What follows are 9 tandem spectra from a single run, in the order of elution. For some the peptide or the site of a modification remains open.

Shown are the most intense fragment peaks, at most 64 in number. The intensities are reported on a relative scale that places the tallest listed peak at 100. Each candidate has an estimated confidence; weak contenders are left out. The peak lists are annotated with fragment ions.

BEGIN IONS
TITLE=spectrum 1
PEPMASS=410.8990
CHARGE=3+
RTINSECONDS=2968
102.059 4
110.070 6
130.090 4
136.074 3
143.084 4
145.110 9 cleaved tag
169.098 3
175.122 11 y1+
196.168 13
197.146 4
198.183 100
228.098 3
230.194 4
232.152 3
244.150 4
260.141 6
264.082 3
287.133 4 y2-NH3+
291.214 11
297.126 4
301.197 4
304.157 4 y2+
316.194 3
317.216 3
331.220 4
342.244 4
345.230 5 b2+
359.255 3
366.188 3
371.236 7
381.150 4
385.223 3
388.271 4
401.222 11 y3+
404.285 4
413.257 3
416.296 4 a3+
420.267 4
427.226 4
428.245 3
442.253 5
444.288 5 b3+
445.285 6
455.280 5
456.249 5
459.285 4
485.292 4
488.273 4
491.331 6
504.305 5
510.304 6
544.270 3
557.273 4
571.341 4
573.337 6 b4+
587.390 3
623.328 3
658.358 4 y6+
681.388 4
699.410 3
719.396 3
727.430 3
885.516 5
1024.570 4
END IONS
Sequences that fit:
* (+144.10)-TVVESGIPER | 0.55

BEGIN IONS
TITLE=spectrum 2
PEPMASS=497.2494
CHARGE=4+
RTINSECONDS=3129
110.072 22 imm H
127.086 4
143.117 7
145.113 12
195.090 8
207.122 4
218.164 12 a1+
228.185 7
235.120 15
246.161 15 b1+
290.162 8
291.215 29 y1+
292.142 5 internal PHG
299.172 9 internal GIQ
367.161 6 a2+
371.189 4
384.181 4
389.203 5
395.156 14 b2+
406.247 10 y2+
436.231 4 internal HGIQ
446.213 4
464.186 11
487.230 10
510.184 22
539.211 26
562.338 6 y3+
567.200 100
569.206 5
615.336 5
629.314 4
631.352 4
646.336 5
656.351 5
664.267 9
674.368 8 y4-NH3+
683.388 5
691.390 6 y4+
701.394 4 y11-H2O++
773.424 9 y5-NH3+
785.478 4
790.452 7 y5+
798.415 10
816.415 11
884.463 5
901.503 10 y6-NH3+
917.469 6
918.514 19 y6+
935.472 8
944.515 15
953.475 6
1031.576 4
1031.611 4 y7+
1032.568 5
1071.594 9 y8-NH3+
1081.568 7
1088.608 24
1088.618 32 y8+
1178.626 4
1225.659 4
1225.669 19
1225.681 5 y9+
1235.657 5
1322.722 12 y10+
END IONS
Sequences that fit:
* (+144.10)-TC(+45.99)NGPPHGIQVERDK(+144.10) picked at isotope +1 | 0.90

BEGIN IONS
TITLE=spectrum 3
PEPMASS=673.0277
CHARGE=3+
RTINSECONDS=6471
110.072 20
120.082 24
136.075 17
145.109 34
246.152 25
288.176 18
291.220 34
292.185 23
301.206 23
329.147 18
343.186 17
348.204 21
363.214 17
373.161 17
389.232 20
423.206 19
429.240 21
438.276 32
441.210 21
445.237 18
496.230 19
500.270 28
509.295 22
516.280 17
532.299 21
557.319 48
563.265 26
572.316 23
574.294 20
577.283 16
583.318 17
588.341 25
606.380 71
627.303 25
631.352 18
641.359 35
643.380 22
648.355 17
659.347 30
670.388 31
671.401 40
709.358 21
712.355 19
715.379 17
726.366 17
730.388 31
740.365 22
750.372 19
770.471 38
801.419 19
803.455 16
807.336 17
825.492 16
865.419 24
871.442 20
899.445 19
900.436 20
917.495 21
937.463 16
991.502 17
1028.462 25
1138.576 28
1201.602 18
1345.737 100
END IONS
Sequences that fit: no peptide assigned

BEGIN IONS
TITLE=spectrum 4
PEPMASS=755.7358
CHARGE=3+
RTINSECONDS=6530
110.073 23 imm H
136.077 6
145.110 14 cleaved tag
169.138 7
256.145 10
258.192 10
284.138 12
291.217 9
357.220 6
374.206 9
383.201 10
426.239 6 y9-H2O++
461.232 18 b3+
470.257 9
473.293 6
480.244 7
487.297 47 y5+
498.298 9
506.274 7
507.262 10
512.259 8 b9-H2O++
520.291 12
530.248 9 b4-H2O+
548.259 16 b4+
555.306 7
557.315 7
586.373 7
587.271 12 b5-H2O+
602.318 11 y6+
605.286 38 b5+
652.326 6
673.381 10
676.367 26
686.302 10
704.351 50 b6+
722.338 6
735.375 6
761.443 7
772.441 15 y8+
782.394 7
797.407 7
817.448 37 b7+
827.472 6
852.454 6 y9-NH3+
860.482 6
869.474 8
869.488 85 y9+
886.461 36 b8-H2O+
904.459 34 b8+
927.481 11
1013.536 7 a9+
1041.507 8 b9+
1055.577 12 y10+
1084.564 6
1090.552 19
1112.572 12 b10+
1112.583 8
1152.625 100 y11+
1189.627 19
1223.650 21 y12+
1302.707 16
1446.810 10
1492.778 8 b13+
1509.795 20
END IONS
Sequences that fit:
* (+144.10)-MGQSGVISHAPWPVADAGALR picked at isotope +1 | 0.90

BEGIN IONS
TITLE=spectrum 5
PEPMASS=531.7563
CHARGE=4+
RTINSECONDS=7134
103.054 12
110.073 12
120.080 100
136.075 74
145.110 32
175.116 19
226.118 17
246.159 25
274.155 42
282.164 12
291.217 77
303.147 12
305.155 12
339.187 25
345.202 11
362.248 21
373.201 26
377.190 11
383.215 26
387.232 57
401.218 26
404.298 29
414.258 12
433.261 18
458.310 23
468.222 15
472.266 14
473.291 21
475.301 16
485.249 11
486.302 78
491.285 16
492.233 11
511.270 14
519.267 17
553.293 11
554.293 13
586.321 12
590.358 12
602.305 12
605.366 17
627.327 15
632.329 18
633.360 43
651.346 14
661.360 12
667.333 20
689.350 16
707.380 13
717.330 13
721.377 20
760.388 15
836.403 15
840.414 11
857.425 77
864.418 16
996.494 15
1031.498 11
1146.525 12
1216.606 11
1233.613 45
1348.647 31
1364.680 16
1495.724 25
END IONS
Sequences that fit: not identified

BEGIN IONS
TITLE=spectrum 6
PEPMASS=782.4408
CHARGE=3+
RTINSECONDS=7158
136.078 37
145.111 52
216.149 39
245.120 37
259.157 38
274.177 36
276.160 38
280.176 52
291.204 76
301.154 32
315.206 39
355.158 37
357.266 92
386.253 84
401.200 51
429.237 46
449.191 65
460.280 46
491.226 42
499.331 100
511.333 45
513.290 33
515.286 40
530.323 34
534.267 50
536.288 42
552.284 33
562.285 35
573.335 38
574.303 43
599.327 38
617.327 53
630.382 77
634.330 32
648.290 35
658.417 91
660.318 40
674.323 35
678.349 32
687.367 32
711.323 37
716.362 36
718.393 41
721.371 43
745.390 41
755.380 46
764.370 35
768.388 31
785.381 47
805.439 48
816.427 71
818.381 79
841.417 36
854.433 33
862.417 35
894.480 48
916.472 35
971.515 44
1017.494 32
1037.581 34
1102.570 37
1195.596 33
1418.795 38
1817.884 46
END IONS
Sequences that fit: no reliable match

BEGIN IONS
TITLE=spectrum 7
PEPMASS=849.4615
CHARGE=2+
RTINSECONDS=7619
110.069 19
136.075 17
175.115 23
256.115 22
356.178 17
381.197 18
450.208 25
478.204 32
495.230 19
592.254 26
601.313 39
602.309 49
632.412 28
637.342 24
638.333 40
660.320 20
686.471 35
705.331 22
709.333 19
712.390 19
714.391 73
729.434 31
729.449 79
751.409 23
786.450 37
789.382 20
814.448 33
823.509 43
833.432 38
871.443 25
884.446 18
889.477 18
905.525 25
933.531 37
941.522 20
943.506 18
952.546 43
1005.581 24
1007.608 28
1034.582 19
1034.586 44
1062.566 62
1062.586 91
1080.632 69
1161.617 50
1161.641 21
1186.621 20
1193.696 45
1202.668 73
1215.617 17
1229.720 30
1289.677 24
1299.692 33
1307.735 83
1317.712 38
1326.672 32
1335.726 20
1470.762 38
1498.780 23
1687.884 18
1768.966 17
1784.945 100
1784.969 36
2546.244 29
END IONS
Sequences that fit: unidentified

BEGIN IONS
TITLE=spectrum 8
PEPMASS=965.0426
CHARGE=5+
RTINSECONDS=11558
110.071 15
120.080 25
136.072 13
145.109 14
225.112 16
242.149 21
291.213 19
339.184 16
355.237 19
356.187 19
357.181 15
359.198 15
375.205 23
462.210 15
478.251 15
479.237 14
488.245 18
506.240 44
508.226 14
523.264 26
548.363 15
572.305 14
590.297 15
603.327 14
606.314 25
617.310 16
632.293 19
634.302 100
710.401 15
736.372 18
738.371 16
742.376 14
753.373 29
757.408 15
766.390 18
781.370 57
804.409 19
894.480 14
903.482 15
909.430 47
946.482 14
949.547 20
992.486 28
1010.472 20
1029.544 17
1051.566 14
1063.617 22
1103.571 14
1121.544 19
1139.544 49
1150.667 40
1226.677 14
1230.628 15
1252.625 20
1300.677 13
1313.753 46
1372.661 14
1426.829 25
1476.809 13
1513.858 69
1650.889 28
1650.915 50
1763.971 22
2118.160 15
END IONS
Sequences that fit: none found

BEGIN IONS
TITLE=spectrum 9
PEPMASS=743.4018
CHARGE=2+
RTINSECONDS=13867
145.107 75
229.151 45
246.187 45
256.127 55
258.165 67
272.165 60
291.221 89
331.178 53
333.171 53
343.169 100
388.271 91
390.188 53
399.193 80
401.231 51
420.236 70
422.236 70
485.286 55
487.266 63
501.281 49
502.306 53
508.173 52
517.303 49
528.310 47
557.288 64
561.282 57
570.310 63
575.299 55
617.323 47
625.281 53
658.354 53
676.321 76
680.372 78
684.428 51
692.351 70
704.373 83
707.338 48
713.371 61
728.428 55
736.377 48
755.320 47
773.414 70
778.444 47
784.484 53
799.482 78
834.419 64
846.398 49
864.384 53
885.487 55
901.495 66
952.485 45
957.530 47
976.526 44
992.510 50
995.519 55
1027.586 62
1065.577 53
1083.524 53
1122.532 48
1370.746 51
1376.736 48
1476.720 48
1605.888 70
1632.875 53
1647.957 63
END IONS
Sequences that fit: unknown

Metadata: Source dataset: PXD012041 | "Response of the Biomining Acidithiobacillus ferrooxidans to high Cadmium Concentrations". The sample material stems from Acidithiobacillus ferrooxidans ATCC 53993. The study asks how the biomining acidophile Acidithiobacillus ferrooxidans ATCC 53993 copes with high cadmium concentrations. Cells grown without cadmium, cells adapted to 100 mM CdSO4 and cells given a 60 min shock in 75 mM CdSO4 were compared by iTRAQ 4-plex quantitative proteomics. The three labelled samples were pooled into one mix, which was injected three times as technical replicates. Cells washed, sonicated; proteins precipitated, reduced (TCEP), alkylated (MMTS), trypsin-digested, iTRAQ 4-plex labelled (114 control, 115 adapted 100 mM CdSO4, 116 75 mM CdSO4 shock), pooled; nanoLC C18 250 min gradient, TripleTOF 5600 IDA. Conditions of this sample: strain: ATCC 53993; material: cells; itraq mix: control (114), adapted to 100 mM CdSO4 (115), 60 min shock in 75 mM CdSO4 (116). The peptides come from proteins digested with trypsin. Instrument = TripleTOF 5600.